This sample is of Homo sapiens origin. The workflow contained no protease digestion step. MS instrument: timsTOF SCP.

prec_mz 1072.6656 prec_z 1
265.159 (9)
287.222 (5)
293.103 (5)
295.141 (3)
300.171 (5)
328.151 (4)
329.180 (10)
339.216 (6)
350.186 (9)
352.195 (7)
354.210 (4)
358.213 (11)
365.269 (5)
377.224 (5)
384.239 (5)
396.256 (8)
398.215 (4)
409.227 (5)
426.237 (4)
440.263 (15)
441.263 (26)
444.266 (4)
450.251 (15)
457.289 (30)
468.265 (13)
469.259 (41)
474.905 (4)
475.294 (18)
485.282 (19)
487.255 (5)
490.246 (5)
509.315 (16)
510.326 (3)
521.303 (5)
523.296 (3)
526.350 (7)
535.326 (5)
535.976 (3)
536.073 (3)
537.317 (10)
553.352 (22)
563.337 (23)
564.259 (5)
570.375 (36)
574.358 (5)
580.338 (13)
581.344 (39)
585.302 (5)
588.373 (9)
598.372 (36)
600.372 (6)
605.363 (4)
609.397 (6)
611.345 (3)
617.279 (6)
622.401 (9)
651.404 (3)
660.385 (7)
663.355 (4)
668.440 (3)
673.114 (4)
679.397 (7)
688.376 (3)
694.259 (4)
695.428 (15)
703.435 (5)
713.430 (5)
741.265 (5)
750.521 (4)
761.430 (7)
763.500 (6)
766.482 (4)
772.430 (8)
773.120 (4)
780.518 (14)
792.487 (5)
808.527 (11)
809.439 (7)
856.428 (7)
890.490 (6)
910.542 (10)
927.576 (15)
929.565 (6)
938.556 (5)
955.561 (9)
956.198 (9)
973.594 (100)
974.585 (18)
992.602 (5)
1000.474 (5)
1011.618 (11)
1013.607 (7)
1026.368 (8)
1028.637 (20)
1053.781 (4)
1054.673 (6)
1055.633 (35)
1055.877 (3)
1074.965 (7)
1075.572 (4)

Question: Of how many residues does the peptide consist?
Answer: Peptide length = 9 residues.

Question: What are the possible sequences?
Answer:
#1 RLNTIPLFV 99%

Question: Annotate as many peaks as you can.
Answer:
265.159 y2
329.180 int LNT
358.213 int PLF
384.239 b3
426.237 int NTIP
457.289 y4-H2O
468.265 b4-NH3
475.294 y4
485.282 b4
570.375 a5
580.338 b5-H2O
581.344 b5-NH3
588.373 y5
598.372 b5
695.428 b6
780.518 a7
808.527 b7
927.576 a8
938.556 b8-NH3
955.561 b8
1054.673 parent-H2O
1055.633 parent-NH3

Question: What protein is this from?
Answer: Junction plakoglobin (JUP, P14923), residues 582 to 590.

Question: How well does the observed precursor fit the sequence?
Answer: The m/z calculates to 1072.6513, so the error is +13.3 ppm.